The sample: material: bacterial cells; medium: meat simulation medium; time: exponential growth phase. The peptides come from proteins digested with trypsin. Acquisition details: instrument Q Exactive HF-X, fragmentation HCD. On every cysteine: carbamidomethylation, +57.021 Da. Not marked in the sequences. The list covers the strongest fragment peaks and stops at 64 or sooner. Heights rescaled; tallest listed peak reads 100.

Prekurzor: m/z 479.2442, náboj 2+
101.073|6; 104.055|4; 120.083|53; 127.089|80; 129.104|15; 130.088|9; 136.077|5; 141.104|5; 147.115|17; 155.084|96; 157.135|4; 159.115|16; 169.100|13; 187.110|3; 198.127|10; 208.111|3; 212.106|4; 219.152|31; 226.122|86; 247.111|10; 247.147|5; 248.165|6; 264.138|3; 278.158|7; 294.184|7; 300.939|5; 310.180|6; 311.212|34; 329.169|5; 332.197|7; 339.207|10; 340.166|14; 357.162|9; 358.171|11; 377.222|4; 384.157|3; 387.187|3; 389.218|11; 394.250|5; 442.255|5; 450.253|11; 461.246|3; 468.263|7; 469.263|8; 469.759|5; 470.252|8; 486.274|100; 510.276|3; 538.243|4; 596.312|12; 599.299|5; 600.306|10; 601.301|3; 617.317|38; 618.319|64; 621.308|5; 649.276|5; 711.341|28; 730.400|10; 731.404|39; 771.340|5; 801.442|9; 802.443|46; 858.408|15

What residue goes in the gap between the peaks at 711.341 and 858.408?
A gap of 147.067 fits phenylalanine (F), residue mass 147.068.

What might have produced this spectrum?
VFDGTQYK, 99%

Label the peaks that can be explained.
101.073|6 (immonium Q); 104.055|4 (none); 120.083|53 (immonium F); 127.089|80 (none); 129.104|15 (y(1)-18); 130.088|9 (y(1)-17); 136.077|5 (immonium Y); 141.104|5 (none); 147.115|17 (y(1)); 155.084|96 (none); 157.135|4 (none); 159.115|16 (none); 169.100|13 (none); 187.110|3 (none); 198.127|10 (none); 208.111|3 (none); 212.106|4 (none); 219.152|31 (a(2)); 226.122|86 (none); 247.111|10 (none); 247.147|5 (b(2)); 248.165|6 (none); 264.138|3 (none); 278.158|7 (none); 294.184|7 (none); 300.939|5 (none); 310.180|6 (y(2)); 311.212|34 (none); 329.169|5 (none); 332.197|7 (none); 339.207|10 (none); 340.166|14 (none); 357.162|9 (none); 358.171|11 (none); 377.222|4 (none); 384.157|3 (none); 387.187|3 (none); 389.218|11 (none); 394.250|5 (none); 442.255|5 (none); 450.253|11 (none); 461.246|3 (none); 468.263|7 (none); 469.263|8 (none); 469.759|5 (none); 470.252|8 (none); 486.274|100 (none); 510.276|3 (none); 538.243|4 (none); 596.312|12 (y(5)); 599.299|5 (none); 600.306|10 (none); 601.301|3 (none); 617.317|38 (none); 618.319|64 (none); 621.308|5 (none); 649.276|5 (none); 711.341|28 (y(6)); 730.400|10 (none); 731.404|39 (none); 771.340|5 (none); 801.442|9 (none); 802.443|46 (none); 858.408|15 (y(7))
Probably mixed in: GPAIMPGGQK, 2+, precursor 478.26. Ions: 155.084 is b(2) | 226.122 is b(3) | 332.197 is y(3) | 339.207 is b(4) | 389.218 is y(4) | 470.252 is b(5) | 486.274 is y(5) | 617.317 is y(6) | 730.400 is y(7) | 801.442 is y(8)